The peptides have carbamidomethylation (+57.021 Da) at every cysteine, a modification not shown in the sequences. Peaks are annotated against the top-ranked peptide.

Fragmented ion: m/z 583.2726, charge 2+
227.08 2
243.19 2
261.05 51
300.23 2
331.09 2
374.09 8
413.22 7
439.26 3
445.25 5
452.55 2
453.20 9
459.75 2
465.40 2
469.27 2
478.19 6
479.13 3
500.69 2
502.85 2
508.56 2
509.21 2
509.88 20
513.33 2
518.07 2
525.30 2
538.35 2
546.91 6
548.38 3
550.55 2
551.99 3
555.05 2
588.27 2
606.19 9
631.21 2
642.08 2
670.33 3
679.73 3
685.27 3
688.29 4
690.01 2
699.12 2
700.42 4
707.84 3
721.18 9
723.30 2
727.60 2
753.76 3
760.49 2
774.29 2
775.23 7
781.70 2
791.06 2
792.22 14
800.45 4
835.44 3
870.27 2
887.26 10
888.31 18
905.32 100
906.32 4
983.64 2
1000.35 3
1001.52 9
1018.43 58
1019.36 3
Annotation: 261.05 y2 +LE, 374.09 y3 +I, 445.25 y4 +A, 688.29 y6 +QD, 835.44 y7 +F, 331.09 b3 +NSE, 478.19 b4 +F, 606.19 b5 +Q, 721.18 b6 +D, 792.22 b7 +A, 905.32 b8 +I, 1018.43 b9 +L, 670.33 y6-H2O, 588.27 b5-H2O, 774.29 b7-H2O, 775.23 b7-NH3, 887.26 b8-H2O, 888.31 b8-NH3, 1000.35 b9-H2O, 1001.52 b9-NH3, 906.32 b8 iso1, 1019.36 b9 iso1
Sequence: NSEFQDAILE, 0.99
PTMs: none
Formula: C50H76N12O20
Monoisotopic mass: 1164.5299 Da
Mass error: +0.7 ppm
Share of listed intensity explained: 72%
Cleavages seen: 7 of 9
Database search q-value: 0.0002
Source protein: Probable glutamate--tRNA ligase, cytoplasmic (gus1, O13775)

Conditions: Species of origin: Schizosaccharomyces pombe OY26. Experimental condition: strain: oy26; material: whole cell lysate; extract: in-gel digest with GluC. The peptides result from digestion with Glu-C. The instrument in this experiment was LTQ Orbitrap Elite; ions were fragmented by CID. The fragment scans are low resolution (about ±0.5 m/z).